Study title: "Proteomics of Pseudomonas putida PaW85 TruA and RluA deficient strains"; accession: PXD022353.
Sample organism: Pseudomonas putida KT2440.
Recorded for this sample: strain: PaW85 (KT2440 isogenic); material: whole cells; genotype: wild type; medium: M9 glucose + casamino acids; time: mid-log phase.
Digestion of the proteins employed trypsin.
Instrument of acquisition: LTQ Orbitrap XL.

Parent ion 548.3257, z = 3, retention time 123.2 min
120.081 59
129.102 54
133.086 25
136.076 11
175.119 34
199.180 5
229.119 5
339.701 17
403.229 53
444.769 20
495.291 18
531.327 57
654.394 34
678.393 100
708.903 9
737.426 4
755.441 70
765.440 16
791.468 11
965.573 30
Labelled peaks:
mz,ion
120.081,F immonium
175.119,y1
199.180,a2
229.119,int. VE
339.701,y5(2+)
403.229,y3
444.769,y7(2+)
495.291,y8(2+)
531.327,y4
654.394,b6
678.393,y5
708.903,y12(2+)
737.426,b7-18
755.441,b7
765.440,y13(2+)
791.468,y6
965.573,b9
Ranking:
#1 LLVRGDTPLFKVER: 0.99
Precursor mass error: -0.8 ppm
Protein match: Metal ion transporter (PP_5322, Q88C61)
Location: 375-388
Organism: Pseudomonas putida
Order not shown by the fragments: V3-D6, V12-E13